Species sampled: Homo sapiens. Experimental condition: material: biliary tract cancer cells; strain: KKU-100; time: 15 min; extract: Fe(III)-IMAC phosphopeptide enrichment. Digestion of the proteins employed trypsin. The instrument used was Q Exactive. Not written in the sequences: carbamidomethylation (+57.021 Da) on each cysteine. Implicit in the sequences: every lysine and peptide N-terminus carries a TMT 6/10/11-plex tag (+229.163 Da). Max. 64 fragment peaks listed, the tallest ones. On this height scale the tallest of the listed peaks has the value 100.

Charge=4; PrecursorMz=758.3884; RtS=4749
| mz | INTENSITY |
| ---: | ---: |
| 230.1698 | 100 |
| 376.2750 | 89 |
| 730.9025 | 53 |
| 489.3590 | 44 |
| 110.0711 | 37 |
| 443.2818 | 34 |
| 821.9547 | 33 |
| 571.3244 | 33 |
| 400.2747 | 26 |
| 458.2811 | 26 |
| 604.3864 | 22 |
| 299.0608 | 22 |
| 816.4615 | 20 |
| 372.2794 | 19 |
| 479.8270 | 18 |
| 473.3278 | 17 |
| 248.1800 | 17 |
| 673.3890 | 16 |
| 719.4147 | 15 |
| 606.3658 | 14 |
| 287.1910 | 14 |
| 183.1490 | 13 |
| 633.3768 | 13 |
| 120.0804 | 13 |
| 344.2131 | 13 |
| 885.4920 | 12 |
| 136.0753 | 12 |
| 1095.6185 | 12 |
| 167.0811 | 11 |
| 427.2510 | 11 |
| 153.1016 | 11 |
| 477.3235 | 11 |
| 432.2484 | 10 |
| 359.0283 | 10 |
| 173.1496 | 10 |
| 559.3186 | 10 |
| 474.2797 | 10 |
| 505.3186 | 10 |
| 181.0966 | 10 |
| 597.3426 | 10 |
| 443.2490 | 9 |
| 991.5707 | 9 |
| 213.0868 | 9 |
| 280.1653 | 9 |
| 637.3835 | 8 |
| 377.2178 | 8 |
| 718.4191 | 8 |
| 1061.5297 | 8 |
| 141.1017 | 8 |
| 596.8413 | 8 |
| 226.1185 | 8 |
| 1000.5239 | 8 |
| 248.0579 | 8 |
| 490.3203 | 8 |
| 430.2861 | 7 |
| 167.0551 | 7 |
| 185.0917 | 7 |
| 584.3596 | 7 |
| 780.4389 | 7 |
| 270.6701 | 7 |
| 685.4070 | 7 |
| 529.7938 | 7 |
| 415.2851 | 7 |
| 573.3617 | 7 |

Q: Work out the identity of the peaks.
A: 230.1698 = tag ion | 287.1910 = b1 | 372.2794 = a2 | 376.2750 = y1 | 400.2747 = b2 | 443.2490 = y6-H3PO4²⁺ | 489.3590 = y2 | 584.3596 = b4 | 596.8413 = y9-H3PO4²⁺ | 597.3426 = y9-H3PO4²⁺ iso1 | 604.3864 = y3 | 633.3768 = int. TSSK | 673.3890 = b9²⁺ | 685.4070 = b5 | 719.4147 = y4 | 730.9025 = b10²⁺ | 780.4389 = b11²⁺ | 816.4615 = y5 | 821.9547 = b12-H3PO4²⁺ | 885.4920 = y6-H3PO4 | 1095.6185 = y8-H3PO4

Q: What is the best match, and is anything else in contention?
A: GLPSTSSKEDVT(+79.97)PPLS(+79.97)PDDLK
Probability correct: 99%

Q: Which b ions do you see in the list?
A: b1, b2, b4, b5, b9, b10 and b11.

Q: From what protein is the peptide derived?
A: Microtubule cross-linking factor 1 (MTCL1, Q9Y4B5), residues 1406 to 1426.

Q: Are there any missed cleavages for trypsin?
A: Yes; the enzyme missed 1, after K8.